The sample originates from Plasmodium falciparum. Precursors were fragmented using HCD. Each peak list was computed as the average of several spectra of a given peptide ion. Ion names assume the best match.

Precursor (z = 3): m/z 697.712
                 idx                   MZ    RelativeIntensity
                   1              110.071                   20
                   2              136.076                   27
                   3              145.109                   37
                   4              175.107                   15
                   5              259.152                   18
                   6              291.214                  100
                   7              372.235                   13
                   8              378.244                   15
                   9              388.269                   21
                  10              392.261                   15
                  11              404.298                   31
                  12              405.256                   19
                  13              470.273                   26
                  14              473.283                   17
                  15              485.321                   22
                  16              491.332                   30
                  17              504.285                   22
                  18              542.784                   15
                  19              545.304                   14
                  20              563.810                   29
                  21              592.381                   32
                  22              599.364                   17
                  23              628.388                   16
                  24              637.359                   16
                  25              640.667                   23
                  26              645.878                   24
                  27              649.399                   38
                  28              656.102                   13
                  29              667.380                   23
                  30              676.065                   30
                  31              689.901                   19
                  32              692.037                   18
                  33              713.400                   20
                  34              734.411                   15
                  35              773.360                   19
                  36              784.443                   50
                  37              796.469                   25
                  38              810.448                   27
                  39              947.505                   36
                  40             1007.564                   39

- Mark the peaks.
  110.071 = imm H, 136.076 = imm Y, 145.109 = intact tag, 259.152 = b1, 291.214 = y1, 372.235 = b2, 404.298 = y2, 485.321 = b3, 491.332 = y3, 504.285 = y8(2+), 542.784 = b8(2+), 563.810 = y9-H2O(2+), 592.381 = y4, 599.364 = b4, 649.399 = y5, 692.037 = precursor-NH3(3+), 713.400 = b5, 784.443 = b6, 796.469 = y6, 947.505 = b7, 1007.564 = y8

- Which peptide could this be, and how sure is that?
  [+144.1021]-NIINNAYHPNFGTSLK[+144.1021]
ID confidence: high, 99%